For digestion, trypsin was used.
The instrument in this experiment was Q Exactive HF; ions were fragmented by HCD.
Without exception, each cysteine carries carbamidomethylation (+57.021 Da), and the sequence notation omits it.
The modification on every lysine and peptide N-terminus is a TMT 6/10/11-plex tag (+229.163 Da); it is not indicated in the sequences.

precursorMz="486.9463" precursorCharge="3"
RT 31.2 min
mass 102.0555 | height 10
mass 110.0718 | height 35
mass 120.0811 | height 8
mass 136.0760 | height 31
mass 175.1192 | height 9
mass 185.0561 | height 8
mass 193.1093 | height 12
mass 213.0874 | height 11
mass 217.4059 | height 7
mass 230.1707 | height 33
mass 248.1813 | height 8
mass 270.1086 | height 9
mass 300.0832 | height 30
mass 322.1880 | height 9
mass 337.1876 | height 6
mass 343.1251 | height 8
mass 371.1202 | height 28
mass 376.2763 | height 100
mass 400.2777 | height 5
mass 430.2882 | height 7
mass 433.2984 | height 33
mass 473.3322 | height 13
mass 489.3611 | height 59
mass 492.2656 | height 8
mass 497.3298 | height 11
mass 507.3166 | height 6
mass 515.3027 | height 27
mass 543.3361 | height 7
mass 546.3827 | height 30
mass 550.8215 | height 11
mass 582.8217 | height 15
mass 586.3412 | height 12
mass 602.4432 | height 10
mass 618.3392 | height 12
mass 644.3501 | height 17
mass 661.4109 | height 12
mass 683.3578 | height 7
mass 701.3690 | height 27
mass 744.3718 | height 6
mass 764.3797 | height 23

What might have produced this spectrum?
GIDEGPDGLK
Confidence: 0.99

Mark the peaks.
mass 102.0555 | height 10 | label Imm-E
mass 110.0718 | height 35 | label ?
mass 120.0811 | height 8 | label ?
mass 136.0760 | height 31 | label ?
mass 175.1192 | height 9 | label ?
mass 185.0561 | height 8 | label ?
mass 193.1093 | height 12 | label ?
mass 213.0874 | height 11 | label ?
mass 217.4059 | height 7 | label ?
mass 230.1707 | height 33 | label whole tag
mass 248.1813 | height 8 | label ?
mass 270.1086 | height 9 | label int(GPD)
mass 300.0832 | height 30 | label ?
mass 322.1880 | height 9 | label ?
mass 337.1876 | height 6 | label ?
mass 343.1251 | height 8 | label ?
mass 371.1202 | height 28 | label ?
mass 376.2763 | height 100 | label y1
mass 400.2777 | height 5 | label b2
mass 430.2882 | height 7 | label ?
mass 433.2984 | height 33 | label ?
mass 473.3322 | height 13 | label ?
mass 489.3611 | height 59 | label y2
mass 492.2656 | height 8 | label ?
mass 497.3298 | height 11 | label ?
mass 507.3166 | height 6 | label ?
mass 515.3027 | height 27 | label b3
mass 543.3361 | height 7 | label ?
mass 546.3827 | height 30 | label y3
mass 550.8215 | height 11 | label ?
mass 582.8217 | height 15 | label ?
mass 586.3412 | height 12 | label ?
mass 602.4432 | height 10 | label ?
mass 618.3392 | height 12 | label ?
mass 644.3501 | height 17 | label b4
mass 661.4109 | height 12 | label y4
mass 683.3578 | height 7 | label b5-H2O
mass 701.3690 | height 27 | label b5
mass 744.3718 | height 6 | label ?
mass 764.3797 | height 23 | label ?